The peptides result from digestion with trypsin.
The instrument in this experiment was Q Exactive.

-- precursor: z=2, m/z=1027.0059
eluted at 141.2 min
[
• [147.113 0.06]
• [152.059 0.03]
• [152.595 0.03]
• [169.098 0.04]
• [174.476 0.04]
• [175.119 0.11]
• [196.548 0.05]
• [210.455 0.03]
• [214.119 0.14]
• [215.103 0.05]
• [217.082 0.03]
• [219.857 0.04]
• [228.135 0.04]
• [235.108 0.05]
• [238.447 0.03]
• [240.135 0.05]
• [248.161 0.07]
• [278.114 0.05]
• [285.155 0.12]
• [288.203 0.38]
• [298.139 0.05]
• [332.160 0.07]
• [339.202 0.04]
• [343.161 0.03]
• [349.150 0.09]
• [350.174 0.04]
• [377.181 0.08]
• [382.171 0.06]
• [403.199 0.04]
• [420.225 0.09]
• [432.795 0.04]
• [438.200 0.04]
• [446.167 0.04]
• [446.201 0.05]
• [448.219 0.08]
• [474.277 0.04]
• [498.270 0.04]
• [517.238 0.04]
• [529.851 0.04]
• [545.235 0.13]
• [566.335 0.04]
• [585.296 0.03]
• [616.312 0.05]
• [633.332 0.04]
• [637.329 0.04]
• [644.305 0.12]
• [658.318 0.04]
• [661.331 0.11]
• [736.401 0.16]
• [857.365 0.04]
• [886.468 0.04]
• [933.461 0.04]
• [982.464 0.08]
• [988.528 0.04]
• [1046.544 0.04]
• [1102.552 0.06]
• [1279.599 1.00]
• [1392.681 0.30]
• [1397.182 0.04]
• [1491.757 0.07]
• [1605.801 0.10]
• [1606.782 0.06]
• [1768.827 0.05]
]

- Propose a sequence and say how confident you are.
  GGVAYNVIPAEMDVSFDLR (99%)

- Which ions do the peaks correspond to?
  169.098 is internal PA, 175.119 is y1, 214.119 is b3, 215.103 is internal DV, 228.135 is internal GVA, 235.108 is internal AY, 278.114 is internal YN, 285.155 is b4, 288.203 is y2, 298.139 is internal PAE, 349.150 is internal AYN, 377.181 is internal YNV, 420.225 is a5, 448.219 is b5, 545.235 is b6-NH3, 633.332 is a7, 637.329 is y5, 644.305 is b7-NH3, 661.331 is b7, 736.401 is y6, 982.464 is y8, 1279.599 is y11, 1392.681 is y12, 1491.757 is y13, 1605.801 is y14